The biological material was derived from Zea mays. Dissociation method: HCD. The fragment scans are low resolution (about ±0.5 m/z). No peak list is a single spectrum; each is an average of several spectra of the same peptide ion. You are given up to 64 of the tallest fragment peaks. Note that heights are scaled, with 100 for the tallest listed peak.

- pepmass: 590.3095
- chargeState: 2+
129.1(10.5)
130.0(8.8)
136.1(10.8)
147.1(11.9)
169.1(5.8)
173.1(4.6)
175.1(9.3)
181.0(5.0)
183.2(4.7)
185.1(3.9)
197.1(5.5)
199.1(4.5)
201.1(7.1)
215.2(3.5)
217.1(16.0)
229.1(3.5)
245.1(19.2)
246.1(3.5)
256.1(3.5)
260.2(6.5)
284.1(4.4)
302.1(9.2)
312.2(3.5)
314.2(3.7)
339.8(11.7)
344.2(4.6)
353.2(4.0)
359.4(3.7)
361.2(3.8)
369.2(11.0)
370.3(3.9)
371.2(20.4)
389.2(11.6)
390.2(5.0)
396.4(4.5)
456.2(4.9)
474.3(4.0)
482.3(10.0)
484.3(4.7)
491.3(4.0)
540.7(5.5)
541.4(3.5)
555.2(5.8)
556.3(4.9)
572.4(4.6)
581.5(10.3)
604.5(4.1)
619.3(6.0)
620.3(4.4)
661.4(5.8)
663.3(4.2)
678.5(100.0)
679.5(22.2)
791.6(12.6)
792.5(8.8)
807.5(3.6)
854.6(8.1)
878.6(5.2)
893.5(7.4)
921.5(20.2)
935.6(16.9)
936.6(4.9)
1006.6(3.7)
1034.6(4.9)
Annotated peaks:
175.1 → y1
217.1 → a2
245.1 → b2
284.1 → b3-H2O
302.1 → b3
312.2 → y2
339.8 → y6(2+)
361.2 → a4
369.2 → y3
370.3 → y3 isotope
371.2 → b4-H2O
389.2 → b4
396.4 → y7(2+)
474.3 → a5
482.3 → y4
484.3 → b5-H2O
661.4 → y6-NH3
678.5 → y6
679.5 → y6 isotope
791.6 → y7
878.6 → y8
935.6 → y9
936.6 → y9 isotope
Candidates, best first:
#1 DEGSLPVLGHR, 99%
Molecular formula: C50H82N16O17
Calculated monoisotopic mass: 1178.6044 Da
Cleavages seen: 8 of 10
Order not shown by the fragments: D1-E2, P6-V7